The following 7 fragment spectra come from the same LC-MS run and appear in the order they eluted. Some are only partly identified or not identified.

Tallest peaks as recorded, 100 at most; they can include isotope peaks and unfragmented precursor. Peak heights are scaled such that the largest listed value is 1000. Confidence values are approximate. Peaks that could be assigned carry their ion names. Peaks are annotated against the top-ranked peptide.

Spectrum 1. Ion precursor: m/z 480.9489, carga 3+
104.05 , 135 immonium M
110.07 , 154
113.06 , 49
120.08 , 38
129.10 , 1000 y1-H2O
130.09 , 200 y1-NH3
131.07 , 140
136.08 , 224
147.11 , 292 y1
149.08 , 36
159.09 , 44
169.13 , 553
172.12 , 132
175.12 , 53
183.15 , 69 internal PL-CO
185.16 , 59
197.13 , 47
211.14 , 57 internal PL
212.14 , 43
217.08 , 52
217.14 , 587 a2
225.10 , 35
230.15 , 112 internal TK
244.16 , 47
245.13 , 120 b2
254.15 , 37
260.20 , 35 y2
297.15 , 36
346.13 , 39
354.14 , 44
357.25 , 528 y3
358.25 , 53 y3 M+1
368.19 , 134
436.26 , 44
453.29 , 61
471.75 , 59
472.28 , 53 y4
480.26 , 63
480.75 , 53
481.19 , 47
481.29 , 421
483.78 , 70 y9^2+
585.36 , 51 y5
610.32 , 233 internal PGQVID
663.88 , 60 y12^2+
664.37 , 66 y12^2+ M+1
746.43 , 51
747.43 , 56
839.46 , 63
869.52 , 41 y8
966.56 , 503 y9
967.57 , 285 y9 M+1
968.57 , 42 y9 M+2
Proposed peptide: IMTKPGQVIDPLK as its M+1 isotope - 99%
Chemical formula: C65H114N16O18S

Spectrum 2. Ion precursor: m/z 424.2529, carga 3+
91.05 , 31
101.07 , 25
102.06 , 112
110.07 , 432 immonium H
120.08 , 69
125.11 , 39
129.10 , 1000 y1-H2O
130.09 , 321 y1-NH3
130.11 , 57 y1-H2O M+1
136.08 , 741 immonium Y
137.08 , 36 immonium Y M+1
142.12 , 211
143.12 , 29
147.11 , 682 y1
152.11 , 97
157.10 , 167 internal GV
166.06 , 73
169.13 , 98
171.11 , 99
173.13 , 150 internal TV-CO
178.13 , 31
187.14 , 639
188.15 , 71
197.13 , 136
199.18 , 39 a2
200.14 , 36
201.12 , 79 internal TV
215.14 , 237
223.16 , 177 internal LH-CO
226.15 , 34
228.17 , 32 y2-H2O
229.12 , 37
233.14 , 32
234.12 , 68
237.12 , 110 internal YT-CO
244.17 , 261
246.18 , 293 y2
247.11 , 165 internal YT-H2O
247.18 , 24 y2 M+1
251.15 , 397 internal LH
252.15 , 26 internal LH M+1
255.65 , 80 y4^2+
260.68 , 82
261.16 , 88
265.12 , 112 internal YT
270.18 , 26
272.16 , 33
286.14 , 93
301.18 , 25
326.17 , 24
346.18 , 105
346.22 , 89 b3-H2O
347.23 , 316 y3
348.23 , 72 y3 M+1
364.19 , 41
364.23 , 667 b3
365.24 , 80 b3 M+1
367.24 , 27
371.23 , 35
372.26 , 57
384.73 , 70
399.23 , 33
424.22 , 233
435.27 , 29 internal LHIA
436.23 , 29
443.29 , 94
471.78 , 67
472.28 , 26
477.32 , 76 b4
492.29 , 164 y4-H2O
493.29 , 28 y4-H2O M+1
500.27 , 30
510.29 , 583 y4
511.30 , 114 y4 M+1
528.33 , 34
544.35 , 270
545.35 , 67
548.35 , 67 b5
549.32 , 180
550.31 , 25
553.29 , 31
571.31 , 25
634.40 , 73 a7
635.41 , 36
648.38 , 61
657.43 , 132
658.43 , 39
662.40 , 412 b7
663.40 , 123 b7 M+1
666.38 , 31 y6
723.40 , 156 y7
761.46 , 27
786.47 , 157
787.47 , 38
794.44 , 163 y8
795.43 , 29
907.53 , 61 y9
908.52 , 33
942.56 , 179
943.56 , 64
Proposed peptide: LLHIAGGVYTVK - 75%; else LHLIAGGVYTVK - 15%

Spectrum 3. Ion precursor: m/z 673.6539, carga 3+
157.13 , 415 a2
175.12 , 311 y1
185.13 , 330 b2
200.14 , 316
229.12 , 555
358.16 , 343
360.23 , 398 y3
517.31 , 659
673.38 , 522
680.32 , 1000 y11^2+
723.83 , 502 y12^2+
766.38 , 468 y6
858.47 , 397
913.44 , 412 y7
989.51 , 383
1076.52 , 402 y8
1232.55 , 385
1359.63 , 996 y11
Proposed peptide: LAGTTESPGEYFYQDGKR - 90%
Chemical formula: C89H131N23O31

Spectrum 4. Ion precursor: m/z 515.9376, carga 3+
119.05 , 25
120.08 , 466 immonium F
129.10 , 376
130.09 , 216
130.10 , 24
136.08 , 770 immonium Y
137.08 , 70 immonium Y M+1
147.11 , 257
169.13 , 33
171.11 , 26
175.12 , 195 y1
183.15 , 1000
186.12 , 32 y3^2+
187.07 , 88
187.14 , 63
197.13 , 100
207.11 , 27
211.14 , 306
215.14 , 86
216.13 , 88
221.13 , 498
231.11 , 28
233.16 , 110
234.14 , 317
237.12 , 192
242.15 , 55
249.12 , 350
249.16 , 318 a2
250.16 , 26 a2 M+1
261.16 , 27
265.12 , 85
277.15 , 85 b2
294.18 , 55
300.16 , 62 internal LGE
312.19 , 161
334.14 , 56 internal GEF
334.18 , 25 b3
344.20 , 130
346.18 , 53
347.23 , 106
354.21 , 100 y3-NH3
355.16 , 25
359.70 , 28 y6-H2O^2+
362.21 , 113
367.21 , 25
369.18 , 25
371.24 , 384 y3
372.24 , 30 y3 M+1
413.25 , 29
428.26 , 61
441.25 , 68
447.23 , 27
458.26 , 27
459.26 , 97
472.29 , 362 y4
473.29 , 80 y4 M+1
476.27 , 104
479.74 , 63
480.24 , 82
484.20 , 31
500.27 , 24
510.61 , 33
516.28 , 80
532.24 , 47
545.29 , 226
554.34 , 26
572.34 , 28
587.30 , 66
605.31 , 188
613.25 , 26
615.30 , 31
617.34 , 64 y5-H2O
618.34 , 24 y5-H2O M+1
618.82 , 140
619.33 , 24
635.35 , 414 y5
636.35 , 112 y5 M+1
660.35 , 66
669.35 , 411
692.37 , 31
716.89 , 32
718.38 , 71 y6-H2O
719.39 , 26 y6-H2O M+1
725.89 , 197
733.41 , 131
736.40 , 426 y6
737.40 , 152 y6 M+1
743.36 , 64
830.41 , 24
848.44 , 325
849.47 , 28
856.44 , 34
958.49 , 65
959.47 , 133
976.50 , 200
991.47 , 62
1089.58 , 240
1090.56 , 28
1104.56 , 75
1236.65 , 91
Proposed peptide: YLGEFSITYTPVR - 99%
Chemical formula: C73H108N16O21

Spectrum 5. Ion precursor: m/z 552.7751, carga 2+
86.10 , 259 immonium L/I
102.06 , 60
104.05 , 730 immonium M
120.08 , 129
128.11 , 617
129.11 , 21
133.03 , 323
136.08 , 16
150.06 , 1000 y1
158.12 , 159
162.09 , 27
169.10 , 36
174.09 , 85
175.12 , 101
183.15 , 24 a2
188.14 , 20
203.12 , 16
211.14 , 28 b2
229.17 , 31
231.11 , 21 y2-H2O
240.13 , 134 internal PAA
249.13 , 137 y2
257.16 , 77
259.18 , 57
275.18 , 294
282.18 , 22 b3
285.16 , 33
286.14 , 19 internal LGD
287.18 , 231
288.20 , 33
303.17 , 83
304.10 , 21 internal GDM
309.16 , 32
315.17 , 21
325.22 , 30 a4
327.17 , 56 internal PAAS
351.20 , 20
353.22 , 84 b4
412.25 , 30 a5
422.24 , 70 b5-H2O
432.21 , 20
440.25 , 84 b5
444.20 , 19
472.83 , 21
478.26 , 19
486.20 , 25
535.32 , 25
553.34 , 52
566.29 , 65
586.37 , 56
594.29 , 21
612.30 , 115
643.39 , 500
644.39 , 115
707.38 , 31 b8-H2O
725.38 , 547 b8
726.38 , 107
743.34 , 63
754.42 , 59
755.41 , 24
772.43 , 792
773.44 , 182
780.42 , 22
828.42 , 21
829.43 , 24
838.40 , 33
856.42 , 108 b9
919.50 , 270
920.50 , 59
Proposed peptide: LPAASLGDMVM - 99%
Chemical formula: C47H81N11O15S2

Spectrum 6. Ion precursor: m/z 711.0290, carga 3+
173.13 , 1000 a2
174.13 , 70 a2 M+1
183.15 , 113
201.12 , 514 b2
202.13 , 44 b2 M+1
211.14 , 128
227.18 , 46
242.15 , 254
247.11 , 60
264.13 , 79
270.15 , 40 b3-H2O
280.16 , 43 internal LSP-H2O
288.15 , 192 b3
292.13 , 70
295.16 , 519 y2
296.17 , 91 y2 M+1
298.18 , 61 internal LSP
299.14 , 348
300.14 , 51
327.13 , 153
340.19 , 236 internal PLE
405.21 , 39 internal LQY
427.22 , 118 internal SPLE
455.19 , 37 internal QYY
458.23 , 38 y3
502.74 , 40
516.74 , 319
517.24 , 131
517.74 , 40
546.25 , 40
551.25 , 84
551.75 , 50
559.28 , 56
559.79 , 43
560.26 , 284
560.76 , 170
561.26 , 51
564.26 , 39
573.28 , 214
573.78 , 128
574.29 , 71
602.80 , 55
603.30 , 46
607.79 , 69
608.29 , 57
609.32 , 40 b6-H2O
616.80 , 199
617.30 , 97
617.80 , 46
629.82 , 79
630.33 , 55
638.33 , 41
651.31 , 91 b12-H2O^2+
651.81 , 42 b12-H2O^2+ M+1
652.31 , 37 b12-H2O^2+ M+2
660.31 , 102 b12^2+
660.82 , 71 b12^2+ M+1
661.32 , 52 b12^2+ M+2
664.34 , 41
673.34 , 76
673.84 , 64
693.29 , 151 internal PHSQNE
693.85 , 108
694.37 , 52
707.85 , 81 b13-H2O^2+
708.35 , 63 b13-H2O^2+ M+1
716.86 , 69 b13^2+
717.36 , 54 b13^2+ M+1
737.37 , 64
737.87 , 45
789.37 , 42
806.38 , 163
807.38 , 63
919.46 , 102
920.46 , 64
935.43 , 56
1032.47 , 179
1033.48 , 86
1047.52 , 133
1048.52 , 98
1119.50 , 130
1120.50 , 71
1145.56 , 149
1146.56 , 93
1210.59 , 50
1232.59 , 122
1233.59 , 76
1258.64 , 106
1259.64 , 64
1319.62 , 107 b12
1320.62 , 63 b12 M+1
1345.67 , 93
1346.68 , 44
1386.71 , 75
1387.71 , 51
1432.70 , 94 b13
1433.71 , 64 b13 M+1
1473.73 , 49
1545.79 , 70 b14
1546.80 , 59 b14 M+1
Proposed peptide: SLSPLEPHSQNEILQYYL - 90%
Chemical formula: C97H147N23O31

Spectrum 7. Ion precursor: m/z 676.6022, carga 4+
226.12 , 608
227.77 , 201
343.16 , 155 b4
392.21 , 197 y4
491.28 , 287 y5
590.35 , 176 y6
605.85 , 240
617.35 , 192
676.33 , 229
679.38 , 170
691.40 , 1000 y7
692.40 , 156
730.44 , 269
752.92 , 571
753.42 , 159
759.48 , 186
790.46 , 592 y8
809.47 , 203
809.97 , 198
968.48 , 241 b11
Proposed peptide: VDGAVGNLGNAIEVTEDGSIVTVVSSAK as its M+2 isotope - 85%; else another sequence or form - 15%
Chemical formula: C114H193N31O44

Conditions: Taxon: Saccharomyces cerevisiae. Enzyme: trypsin. Recorded with HCD fragmentation (instrument: Q Exactive).